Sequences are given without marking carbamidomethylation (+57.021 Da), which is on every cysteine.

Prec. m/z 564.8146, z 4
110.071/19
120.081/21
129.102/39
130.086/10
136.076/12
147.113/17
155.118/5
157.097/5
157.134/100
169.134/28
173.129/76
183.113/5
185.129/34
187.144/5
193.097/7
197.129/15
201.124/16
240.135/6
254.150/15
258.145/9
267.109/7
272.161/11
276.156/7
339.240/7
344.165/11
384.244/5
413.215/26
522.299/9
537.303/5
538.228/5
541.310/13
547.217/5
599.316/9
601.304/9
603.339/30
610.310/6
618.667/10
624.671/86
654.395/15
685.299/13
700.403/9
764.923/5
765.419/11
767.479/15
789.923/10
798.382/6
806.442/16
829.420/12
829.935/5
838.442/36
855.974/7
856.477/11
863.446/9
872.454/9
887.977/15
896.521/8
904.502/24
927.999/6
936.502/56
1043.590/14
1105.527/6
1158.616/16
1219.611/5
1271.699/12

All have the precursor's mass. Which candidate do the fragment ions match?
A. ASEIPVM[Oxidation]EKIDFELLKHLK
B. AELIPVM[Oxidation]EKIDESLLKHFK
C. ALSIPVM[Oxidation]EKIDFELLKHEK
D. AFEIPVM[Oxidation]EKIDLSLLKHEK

The answer is C.

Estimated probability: 99%
Marked peaks: y1 +K (147.113); y2 +E (276.156); y3 +H (413.215); y4 +K (541.310); y5 +L (654.395); y6 +L (767.479); y6^2 (384.244); y7 +E (896.521); y8 +F (1043.590); y8^2 (522.299); y9 +D (1158.616); y10 +I (1271.699); y11^2 +K (700.403); y12^2 +E (764.923); y13^2 +M[Oxidation] (838.442); y14^2 +V (887.977); y15^2 +P (936.502); y15^3 (624.671); b2 +AL (185.129); b3 +S (272.161); y1-18 (129.102); y1-17 (130.086); y2-18 (258.145); y13-64^2 (806.442); y13-17^2 (829.935); y14-64^2 (855.974); y15-64^2 (904.502); b3-18 (254.150); a2 (157.134); internal-PV-28 (169.134); internal-LS-28 (173.129); internal-LS-18 (183.113); internal-PV (197.129); internal-LS (201.124); internal-HE (267.109); internal-PVM[Oxidation] (344.165); internal-PVM[Oxidation]EK (601.304); imm. H (110.071); imm. F (120.081); y14-64^2 iso1 (856.477)